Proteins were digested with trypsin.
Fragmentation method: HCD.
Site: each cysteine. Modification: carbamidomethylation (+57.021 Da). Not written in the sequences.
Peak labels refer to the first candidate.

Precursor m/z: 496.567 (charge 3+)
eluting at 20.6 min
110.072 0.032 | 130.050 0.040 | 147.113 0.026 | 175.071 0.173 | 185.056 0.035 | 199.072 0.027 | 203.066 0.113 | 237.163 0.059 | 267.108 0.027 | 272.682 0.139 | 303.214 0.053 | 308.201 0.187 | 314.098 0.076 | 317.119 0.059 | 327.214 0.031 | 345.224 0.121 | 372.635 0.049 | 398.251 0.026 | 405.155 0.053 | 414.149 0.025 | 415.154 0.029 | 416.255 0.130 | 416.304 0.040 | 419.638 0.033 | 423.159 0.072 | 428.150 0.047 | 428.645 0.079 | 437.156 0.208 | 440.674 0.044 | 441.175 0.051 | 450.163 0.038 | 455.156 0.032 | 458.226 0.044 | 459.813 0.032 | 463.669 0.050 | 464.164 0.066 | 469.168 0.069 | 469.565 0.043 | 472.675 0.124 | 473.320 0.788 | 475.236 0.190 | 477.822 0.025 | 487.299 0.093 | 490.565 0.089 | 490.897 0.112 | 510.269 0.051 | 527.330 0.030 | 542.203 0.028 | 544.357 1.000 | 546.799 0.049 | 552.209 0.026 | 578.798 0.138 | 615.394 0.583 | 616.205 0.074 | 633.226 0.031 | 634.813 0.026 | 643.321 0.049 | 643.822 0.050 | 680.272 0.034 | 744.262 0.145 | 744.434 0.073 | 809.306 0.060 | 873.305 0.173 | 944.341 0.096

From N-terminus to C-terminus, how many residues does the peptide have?
Peptide length = 13 residues.

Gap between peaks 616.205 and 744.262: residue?
A gap of 128.057 fits glutamine (Q), residue mass 128.059.

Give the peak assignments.
110.072 immonium H
147.113 y1
175.071 a2
185.056 b2-18
203.066 b2
237.163 y4^2
267.108 internal EH
272.682 y5^2
303.214 y2
308.201 y6^2
314.098 b3-18
327.214 internal GIR
372.635 b6^2
398.251 internal AGIR
428.150 b7-18^2
428.645 b7-17^2
437.156 b7^2
441.175 a4
458.226 y12^3
463.669 b8-18^2
464.164 b8-17^2
469.168 b4
472.675 b8^2
473.320 y4
475.236 prec-64^3
490.565 prec-18^3
490.897 prec-17^3
510.269 y9^2
527.330 y5-17
542.203 internal EHM[+15.9949]Q
544.357 y5
546.799 y10-64^2
552.209 b5-64
578.798 y10^2
615.394 y6
616.205 b5
634.813 y11-17^2
643.321 y11^2
643.822 y11^2 M+1
744.262 b6
744.434 y7
809.306 b7-64
873.305 b7
944.341 b8

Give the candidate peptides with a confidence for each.
DSEHM[+15.9949]QEAAGIRK
Estimated confidence: 99%